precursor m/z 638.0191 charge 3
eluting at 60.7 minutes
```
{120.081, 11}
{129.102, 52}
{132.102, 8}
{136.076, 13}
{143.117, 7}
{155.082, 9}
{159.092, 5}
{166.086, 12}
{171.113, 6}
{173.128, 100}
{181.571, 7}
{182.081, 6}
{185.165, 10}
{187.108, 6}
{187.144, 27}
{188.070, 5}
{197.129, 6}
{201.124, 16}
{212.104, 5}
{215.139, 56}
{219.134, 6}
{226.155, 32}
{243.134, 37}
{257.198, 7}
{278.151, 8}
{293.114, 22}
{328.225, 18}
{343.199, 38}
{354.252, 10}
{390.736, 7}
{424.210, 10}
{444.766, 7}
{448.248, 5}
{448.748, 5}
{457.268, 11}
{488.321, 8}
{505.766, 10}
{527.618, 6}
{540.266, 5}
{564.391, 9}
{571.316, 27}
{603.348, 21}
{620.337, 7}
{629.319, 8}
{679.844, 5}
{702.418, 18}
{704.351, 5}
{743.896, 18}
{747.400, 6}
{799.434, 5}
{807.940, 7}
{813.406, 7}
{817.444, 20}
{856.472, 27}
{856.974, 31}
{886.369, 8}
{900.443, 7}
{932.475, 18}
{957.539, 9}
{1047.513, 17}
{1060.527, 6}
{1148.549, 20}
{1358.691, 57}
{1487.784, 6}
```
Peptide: SLPKKPITDDDVDRISL
Confidence in the match: confident, 99%
Precursor mass error: +2.2 ppm | Share of listed intensity explained: 63% | Protein match: Coatomer subunit beta (COPB1, P53618) | Location: 599-615 | Precursor neutral mass: 1911.035 Da | Specificity: one end was not made by the enzyme | Residues the ladder does not order: S1-L2, P6-I7, R14-I15
Interpreted peaks: 132.102 -> y1, 173.128 -> a2, 187.144 -> int IT-CO, 197.129 -> int IT-H2O, 201.124 -> b2, 215.139 -> int IT, 219.134 -> y2, 226.155 -> int PK, 257.198 -> int KK, 343.199 -> y6-NH3 2+, 354.252 -> int PKK, 488.321 -> y4, 564.391 -> int PKKPI, 571.316 -> y15 3+, 603.348 -> y5, 679.844 -> y12 2+, 702.418 -> y6, 704.351 -> b13-NH3 2+, 743.896 -> y13 2+, 799.434 -> y7-H2O, 807.940 -> y14 2+, 817.444 -> y7, 856.472 -> y15 2+, 856.974 -> y15 2+ isotope, 932.475 -> y8, 1047.513 -> y9, 1148.549 -> y10, 1358.691 -> y12

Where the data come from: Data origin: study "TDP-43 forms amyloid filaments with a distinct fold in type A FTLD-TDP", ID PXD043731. Organism(s): Homo sapiens. Digestion protease: chymotrypsin. Instrument: Orbitrap Eclipse (fragmentation by HCD).